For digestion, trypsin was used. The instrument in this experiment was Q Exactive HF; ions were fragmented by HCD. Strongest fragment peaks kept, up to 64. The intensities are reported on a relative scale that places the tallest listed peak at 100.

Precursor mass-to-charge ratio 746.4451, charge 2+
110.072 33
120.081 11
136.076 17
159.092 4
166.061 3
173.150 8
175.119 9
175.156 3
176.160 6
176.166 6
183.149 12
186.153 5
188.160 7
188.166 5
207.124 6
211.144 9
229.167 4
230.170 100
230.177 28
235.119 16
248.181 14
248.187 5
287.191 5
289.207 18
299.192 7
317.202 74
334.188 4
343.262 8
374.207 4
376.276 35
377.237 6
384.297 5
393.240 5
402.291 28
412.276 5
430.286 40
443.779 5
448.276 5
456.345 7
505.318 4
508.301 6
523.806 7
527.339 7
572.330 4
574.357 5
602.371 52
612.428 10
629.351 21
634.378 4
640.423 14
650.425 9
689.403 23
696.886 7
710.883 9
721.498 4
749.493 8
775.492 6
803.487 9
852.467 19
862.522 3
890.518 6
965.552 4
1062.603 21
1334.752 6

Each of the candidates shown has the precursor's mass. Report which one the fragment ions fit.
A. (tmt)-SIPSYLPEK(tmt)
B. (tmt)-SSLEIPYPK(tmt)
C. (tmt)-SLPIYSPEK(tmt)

C fits best. The b and y ion matches total 9 for A, 2 for B and 13 for C.

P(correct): 0.99
Assigned peaks:
376.276,y1
505.318,y2
602.371,y3
689.403,y4
852.467,y5
965.552,y6
1062.603,y7
317.202,b1
430.286,b2
527.339,b3
640.423,b4
803.487,b5
890.518,b6
412.276,b2-H2O
289.207,a1
402.291,a2
612.428,a4
775.492,a5
862.522,a6
183.149,internal-LP-CO
211.144,internal-LP
374.207,internal-PIY
136.076,Imm-Y
230.170,whole tag